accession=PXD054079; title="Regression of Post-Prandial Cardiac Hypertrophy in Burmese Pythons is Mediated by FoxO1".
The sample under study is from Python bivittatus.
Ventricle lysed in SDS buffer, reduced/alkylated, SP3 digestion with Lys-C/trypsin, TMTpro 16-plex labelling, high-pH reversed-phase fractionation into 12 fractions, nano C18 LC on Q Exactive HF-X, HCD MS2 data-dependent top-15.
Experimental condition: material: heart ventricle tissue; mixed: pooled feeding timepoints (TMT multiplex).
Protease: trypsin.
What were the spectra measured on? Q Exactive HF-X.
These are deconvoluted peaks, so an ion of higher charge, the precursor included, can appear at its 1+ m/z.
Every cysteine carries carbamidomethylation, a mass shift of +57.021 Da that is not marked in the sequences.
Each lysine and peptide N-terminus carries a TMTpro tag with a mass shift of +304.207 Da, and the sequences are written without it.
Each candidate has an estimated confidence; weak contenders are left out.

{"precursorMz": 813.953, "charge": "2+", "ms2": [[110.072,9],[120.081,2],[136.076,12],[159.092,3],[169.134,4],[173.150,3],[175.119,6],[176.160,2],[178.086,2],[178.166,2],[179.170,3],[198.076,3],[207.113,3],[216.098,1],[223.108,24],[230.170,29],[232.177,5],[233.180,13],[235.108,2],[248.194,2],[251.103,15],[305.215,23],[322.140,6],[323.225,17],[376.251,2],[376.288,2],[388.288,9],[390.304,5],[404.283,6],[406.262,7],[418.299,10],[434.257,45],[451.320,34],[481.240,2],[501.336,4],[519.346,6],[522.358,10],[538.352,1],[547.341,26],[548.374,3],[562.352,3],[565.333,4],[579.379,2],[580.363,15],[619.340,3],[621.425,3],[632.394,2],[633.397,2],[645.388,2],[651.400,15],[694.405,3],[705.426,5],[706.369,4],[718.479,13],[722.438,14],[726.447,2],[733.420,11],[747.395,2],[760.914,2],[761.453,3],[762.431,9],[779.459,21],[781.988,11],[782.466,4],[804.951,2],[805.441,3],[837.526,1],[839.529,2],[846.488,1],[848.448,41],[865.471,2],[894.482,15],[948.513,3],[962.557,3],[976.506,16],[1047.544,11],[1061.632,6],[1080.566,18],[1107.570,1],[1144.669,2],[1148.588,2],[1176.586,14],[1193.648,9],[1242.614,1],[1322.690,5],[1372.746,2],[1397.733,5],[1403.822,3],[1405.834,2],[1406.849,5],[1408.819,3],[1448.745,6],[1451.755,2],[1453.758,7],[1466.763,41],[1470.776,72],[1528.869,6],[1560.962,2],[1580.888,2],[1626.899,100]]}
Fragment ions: imm(W) (159.09) | tag ion (305.22) | a1 (406.26) | b1 (434.26) | y1 (451.32) | a2 (519.35) | b2 (547.34) | y2-H2O (562.35) | y2 (580.36) | y3 (651.40) | a3 (705.43) | b3 (733.42) | y4-H2O (761.45) | y4-NH3 (762.43) | y4 (779.46) | precursor-H2O++ (804.95) | precursor-NH3++ (805.44) | b4 (848.45) | y5 (894.48) | a5 (948.51) | b5 (976.51) | b6 (1047.54) | y6 (1080.57) | a7 (1148.59) | b7 (1176.59) | y7 (1193.65) | precursor (1626.90)
Sequence: EIWDQAEK
Posterior probability: 99%
Chemical formula: C61[13C]14H117N13[15N]4O22
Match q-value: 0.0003
Source protein: threonine--tRNA ligase (TARSL2, A0A9F2KUQ0)
Location: 483-490
Species: Python bivittatus
Precursor neutral mass: 1625.891 Da